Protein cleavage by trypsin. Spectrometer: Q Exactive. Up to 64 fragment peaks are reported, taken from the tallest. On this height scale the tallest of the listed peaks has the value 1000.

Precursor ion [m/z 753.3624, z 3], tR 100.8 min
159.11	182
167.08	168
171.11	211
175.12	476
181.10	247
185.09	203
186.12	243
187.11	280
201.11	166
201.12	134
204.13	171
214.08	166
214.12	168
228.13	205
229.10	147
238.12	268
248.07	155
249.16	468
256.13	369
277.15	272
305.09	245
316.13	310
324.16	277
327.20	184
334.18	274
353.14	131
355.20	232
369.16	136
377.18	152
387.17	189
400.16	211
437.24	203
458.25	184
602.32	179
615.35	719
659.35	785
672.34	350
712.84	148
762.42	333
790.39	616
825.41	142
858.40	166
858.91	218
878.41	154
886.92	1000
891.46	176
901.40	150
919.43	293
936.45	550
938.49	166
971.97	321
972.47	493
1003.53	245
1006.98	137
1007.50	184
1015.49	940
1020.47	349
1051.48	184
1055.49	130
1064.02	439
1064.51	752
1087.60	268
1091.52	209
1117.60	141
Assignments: -
Possible peptides: unassigned